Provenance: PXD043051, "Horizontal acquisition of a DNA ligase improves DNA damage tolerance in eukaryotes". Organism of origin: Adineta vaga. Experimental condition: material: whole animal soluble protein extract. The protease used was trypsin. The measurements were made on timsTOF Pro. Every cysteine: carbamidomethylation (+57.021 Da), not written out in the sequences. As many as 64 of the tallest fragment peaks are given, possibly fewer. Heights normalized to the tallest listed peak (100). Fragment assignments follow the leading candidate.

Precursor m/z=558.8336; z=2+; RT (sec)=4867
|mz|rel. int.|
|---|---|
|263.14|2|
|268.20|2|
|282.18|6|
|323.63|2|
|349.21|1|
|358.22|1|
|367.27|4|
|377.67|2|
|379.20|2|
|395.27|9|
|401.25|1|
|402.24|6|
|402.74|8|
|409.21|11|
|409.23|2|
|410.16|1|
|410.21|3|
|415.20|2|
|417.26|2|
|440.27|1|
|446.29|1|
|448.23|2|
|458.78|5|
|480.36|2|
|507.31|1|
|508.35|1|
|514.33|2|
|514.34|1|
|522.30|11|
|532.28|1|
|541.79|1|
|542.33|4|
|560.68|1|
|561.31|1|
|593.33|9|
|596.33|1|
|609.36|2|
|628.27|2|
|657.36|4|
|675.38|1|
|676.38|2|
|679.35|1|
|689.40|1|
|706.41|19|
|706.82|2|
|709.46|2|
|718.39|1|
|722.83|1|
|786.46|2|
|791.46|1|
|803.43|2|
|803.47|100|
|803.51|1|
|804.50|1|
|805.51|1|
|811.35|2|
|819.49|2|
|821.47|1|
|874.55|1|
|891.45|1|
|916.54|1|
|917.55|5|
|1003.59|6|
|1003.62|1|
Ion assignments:
409.21	y3+
522.30	y4+
593.33	y5+
706.41	y6+
803.47	y7+
402.24	y7++
916.54	y8+
458.78	y8++
1003.59	y9+
689.40	y6-NH3+
282.18	internal-PLA
395.27	internal-IPLA
542.33	internal-PLAIF
Likeliest peptide: LSIPLAIFDK
Posterior probability: 99%
Formula: C54H89N11O14
Precursor mass error: -5.7 ppm
Explained intensity: 66%
Bond coverage: 7 of 9
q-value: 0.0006
Order taken from the database: F8-K10